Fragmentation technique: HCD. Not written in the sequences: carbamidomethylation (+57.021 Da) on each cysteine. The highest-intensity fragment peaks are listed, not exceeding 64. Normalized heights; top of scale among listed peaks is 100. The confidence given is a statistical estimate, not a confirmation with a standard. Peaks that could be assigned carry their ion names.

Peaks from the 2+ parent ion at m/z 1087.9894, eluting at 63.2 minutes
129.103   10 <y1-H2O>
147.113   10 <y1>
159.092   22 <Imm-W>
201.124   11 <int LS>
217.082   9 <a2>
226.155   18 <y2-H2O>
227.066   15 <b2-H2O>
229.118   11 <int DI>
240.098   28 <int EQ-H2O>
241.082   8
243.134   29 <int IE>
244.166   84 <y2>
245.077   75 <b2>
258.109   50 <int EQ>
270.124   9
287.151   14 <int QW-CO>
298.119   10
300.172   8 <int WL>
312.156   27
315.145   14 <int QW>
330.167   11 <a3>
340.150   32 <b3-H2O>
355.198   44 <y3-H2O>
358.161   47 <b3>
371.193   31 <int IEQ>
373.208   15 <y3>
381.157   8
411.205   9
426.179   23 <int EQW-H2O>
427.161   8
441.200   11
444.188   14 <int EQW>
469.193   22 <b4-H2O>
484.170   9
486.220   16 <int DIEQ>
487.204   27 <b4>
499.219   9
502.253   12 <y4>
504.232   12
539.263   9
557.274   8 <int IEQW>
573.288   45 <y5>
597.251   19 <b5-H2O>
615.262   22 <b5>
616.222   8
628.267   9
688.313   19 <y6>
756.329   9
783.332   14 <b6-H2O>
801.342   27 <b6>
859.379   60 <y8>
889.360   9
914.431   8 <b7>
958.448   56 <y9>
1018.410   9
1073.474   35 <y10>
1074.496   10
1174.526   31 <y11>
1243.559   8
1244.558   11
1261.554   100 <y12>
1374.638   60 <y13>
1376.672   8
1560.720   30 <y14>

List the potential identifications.
EDIEQWLSTDVGNDAEEPK (99%)

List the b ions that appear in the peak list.
b2, b3, b4, b5, b6 and b7.